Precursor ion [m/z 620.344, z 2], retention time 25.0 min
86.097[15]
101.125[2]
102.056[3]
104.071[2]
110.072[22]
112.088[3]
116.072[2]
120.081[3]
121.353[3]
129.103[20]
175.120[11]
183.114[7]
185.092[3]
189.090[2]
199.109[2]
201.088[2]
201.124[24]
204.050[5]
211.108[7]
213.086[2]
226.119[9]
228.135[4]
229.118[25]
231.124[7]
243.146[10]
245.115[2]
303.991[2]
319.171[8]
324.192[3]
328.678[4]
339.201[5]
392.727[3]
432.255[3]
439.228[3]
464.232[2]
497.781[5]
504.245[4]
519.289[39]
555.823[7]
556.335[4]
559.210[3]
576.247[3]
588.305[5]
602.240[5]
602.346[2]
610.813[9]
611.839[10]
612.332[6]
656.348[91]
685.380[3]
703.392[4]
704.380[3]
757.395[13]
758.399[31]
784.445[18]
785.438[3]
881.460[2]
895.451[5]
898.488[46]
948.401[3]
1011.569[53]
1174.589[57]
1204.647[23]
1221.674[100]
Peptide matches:
- EVLNKHSLSGR: confident
Mods: none | Explained intensity: 53% | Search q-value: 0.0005 | From protein: Heterogeneous nuclear ribonucleoprotein M (HNRNPM, P52272) | Protein's organism: Homo sapiens | Observed mass: 1238.673 Da | Order not fixed by the main ion series: S9-G10
Fragment annotation: 86.097 -> L/I immonium, 102.056 -> a1, 110.072 -> H immonium, 112.088 -> R-NH3 immonium, 175.120 -> y1, 201.124 -> a2, 211.108 -> b2-H2O, 228.135 -> int. LN, 229.118 -> b2, 243.146 -> int. NK, 319.171 -> y3, 324.192 -> b3-H2O, 328.678 -> y6^2, 392.727 -> y7^2, 432.255 -> y4, 497.781 -> y9-NH3^2, 519.289 -> y5, 555.823 -> y10^2, 656.348 -> y6, 703.392 -> b6-H2O, 704.380 -> b6-NH3, 784.445 -> y7, 881.460 -> y8-NH3, 898.488 -> y8, 1011.569 -> y9

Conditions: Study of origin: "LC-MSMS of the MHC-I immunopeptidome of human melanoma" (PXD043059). The sample under study is from Homo sapiens. Experimental condition: extract: MHC class I immunoprecipitated peptides. Measurement was carried out with no protease digestion. Note that the instrument was orbitrap.